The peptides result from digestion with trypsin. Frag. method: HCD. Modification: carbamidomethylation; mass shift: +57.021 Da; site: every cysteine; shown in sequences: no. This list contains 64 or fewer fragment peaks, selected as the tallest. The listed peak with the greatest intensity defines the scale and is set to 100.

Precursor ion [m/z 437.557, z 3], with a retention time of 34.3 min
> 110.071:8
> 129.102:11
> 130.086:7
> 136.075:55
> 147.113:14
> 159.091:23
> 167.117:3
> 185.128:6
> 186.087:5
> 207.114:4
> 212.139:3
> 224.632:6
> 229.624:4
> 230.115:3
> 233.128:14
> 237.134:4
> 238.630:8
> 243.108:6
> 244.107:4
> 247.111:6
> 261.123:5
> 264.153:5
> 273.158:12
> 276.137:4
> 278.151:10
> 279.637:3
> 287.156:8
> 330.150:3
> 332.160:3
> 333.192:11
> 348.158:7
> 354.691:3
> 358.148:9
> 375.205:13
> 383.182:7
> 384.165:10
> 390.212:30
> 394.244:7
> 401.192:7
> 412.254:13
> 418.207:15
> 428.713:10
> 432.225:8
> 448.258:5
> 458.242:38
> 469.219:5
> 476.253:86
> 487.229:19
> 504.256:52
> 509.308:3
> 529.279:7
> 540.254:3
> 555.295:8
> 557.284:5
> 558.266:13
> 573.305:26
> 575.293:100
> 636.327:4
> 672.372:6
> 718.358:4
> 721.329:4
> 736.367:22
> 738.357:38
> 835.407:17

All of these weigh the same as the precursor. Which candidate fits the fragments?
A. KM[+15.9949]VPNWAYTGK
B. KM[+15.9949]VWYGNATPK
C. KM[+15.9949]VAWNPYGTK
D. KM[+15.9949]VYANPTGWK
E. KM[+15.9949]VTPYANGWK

Choice E (KM[+15.9949]VTPYANGWK). Match counts for b and y ions: 3 for A, 3 for B, 3 for C, 5 for D and 15 for E.

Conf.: secure, 99%
Peaks accounted for: 575.293 [y5], 476.253 [b4], 136.075 [immonium Y], 504.256 [y4], 458.242 [b4-18], 738.357 [y6], 390.212 [y3], 573.305 [b5], 159.091 [immonium W], 736.367 [b6], 487.229 [y4-17], 835.407 [y7], 418.207 [y7^2], 233.128 [int PY-28], 147.113 [y1], 558.266 [y5-17], 375.205 [b3], 412.254 [b4-64], 129.102 [y1-18], 333.192 [y2], 278.151 [b5-18^2], 358.148 [int NGW], 555.295 [b5-18], 287.156 [b5^2], 238.630 [b4^2], 348.158 [int M[+15.9949]VT], 130.086 [y1-17], 247.111 [int M[+15.9949]V], 672.372 [b6-64], 243.108 [int ANG], 261.123 [int PY], 448.258 [a4], 186.087 [int AN], 721.329 [y6-17], 718.358 [b6-18], 276.137 [b2], 229.624 [b4-18^2], 244.107 [int GW], 509.308 [b5-64], 212.139 [b2-64], 230.115 [b4-17^2], 330.150 [int M[+15.9949]VT-18], 279.637 [y5-17^2], 332.160 [int PYA]